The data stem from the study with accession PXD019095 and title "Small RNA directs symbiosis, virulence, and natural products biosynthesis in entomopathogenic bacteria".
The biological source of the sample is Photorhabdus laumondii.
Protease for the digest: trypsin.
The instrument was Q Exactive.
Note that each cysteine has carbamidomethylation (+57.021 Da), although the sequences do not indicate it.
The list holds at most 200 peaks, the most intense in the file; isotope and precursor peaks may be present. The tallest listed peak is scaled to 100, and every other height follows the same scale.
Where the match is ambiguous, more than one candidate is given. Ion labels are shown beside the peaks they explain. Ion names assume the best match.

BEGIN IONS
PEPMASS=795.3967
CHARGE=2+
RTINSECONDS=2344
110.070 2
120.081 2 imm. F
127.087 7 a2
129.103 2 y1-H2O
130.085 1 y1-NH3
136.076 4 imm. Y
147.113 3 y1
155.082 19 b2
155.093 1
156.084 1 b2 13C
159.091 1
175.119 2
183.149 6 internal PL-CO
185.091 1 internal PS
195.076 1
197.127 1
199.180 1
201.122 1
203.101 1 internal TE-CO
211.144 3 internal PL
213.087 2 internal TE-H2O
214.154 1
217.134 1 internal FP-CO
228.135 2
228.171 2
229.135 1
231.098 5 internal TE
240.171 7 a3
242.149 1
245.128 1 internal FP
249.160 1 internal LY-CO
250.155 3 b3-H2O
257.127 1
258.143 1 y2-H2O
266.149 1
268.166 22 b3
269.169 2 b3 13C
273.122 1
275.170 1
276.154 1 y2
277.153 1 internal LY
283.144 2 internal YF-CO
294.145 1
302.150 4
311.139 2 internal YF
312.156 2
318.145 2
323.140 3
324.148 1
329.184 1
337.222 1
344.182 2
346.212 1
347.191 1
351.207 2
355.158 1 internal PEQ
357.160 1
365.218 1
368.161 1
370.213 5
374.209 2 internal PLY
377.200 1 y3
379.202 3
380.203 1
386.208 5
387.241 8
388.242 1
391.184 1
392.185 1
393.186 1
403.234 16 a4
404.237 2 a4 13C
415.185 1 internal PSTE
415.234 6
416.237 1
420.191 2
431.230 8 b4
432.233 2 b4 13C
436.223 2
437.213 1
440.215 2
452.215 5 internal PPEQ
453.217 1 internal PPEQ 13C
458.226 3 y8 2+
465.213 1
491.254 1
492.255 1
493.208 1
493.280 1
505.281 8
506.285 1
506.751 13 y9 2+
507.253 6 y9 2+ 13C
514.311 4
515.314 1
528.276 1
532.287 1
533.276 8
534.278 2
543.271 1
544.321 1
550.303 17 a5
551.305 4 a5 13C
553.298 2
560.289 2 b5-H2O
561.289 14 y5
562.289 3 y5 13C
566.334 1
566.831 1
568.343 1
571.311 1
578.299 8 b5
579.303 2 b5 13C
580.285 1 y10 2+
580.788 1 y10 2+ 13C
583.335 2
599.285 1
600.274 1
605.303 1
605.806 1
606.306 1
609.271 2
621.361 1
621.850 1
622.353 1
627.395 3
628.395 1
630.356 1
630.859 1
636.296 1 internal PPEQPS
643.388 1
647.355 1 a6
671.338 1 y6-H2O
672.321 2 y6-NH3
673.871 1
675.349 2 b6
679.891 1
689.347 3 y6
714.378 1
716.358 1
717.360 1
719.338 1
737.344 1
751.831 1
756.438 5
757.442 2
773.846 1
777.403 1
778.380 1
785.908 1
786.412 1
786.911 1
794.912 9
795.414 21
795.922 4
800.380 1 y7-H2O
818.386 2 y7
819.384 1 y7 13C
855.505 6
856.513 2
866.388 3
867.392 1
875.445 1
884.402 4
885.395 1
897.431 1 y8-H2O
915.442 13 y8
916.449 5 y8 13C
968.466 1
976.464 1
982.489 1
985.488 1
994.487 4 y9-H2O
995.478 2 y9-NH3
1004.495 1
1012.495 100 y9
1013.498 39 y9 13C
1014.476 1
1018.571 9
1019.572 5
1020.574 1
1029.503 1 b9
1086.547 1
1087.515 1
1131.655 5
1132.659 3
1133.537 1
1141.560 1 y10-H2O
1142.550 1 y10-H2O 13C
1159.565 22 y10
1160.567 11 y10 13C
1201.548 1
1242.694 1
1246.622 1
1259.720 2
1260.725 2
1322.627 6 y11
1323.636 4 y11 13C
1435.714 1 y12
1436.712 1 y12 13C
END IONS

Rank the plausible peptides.
GPLYFPPEQPSTEK, probability 99%

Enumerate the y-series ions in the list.
y1, y2, y3, y5, y6, y7, y8, y9, y10, y11 and y12.

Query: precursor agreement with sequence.
The error is +1.0 ppm, given a calculated m/z of 795.3959.

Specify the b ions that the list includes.
b2, b3, b4, b5, b6 and b9.

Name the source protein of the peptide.
LPS-assembly lipoprotein LptM (GPY51_09840, A0A6L9JK48), residues 24 to 37.